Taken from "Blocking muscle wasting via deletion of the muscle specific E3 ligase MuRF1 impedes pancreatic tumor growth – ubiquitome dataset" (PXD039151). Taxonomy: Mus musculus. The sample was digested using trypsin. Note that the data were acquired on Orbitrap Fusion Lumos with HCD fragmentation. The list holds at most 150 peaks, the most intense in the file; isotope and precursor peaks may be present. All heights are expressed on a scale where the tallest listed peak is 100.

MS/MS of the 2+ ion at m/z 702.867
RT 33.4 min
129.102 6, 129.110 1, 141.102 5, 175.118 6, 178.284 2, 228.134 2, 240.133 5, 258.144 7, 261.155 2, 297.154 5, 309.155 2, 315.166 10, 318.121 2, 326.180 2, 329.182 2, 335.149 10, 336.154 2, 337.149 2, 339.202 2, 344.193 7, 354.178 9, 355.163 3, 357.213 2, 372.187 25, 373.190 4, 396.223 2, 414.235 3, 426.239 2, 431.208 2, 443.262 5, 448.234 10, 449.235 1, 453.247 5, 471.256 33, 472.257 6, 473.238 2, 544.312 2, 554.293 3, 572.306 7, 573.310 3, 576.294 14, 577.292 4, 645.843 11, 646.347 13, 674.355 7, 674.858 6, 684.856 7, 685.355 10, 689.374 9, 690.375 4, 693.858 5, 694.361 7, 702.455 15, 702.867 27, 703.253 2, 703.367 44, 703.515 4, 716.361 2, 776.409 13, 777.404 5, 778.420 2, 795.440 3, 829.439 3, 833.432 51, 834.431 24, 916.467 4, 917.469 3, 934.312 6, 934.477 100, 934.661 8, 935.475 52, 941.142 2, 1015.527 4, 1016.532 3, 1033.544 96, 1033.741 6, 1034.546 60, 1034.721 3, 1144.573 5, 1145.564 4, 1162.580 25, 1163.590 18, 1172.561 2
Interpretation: K(gg)EVTGSIQLC(cam)R
Posterior probability: 99%
Competing matches: none found
Mods: a diglycine remnant of ubiquitin on K1 and carbamidomethylation on C10
Calculated monoisotopic mass: 1403.7191 Da
Intensity explained: 83%
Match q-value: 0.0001
Species: Mus musculus
Peak labels: 175.12 = y(1), 240.13 = int VTG-H2O, 258.14 = int VTG, 315.17 = b(5)++, 318.12 = y(2)-NH3, 329.18 = int SIQ, 335.15 = y(2), 336.15 = y(2) iso1, 344.19 = a(2), 354.18 = b(2)-H2O, 355.16 = b(2)-NH3, 372.19 = b(2), 373.19 = b(2) iso1, 431.21 = y(3)-NH3, 443.26 = a(3), 448.23 = y(3), 449.24 = y(3) iso1, 453.25 = b(3)-H2O, 471.26 = b(3), 472.26 = b(3) iso1, 544.31 = a(4), 554.29 = b(4)-H2O, 572.31 = b(4), 573.31 = b(4) iso1, 576.29 = y(4), 577.29 = y(4) iso1, 689.37 = y(5), 690.38 = y(5) iso1, 693.86 = parent-H2O++, 694.36 = parent-NH3++, 702.87 = parent++, 703.37 = parent++ iso1, 716.36 = b(6), 776.41 = y(6), 829.44 = b(7), 833.43 = y(7), 834.43 = y(7) iso1, 916.47 = y(8)-H2O, 917.47 = y(8)-H2O iso1, 934.48 = y(8), 935.48 = y(8) iso1, 1015.53 = y(9)-H2O, 1016.53 = y(9)-H2O iso1, 1033.54 = y(9), 1034.55 = y(9) iso1, 1144.57 = y(10)-H2O, 1162.58 = y(10), 1163.59 = y(10) iso1